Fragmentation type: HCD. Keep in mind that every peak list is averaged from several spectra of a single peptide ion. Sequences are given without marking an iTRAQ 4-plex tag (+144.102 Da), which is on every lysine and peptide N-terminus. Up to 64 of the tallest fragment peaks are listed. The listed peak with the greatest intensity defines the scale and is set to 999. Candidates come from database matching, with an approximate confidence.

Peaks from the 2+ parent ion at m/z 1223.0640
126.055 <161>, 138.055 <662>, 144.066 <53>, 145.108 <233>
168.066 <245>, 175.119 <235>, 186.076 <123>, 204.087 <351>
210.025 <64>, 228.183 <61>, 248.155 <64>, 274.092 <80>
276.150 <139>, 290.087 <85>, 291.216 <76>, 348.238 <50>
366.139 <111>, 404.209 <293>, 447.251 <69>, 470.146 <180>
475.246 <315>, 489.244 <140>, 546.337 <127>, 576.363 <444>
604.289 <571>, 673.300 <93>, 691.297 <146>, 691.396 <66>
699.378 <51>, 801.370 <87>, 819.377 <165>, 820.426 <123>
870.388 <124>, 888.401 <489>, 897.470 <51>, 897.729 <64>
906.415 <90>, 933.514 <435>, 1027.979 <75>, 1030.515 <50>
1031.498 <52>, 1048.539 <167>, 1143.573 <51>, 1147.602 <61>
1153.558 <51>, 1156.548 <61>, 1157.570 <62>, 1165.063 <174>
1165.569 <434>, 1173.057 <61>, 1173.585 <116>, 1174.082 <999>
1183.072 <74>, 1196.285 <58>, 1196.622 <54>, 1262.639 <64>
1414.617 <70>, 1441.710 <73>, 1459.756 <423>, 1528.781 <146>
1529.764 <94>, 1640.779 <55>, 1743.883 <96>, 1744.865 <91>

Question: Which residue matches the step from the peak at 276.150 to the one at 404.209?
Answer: That is a gap of 128.059, so it matches glutamine (Q) (residue mass 128.059).

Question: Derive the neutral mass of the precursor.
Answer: 2444.113 Da, found by subtracting 1.00728 from the m/z and multiplying the difference by 2.

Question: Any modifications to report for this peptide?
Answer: Yep: phosphorylation on S7.

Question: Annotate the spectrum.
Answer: {"y1": 175.119, "y3": 576.363, "y4": 691.396, "y5": 820.426, "y6": 933.514, "y7": 1048.539, "y8": 1147.602, "y11": 1459.756, "b1": 276.150, "b2": 404.209, "b3": 475.246, "b4": 604.289, "b6": 819.377, "y7-H2O": 1030.515, "y12-H3PO4": 1528.781, "y14-H3PO4": 1743.883, "b5-H2O": 673.300, "b6-H2O": 801.370, "b7-H3PO4": 888.401, "a1": 248.155, "a3": 447.251, "precursor-H3PO4++": 1174.082, "intact tag": 145.108, "y12-H3PO4 isotope": 1529.764, "y14-H3PO4 isotope": 1744.865}

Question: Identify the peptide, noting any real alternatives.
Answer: MQAESQS[Phospho]PTNVDLEDKER [98%]

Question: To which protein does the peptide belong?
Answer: 182 kDa tankyrase-1-binding protein (Tnks1bp1, P58871), residues 1057 to 1074.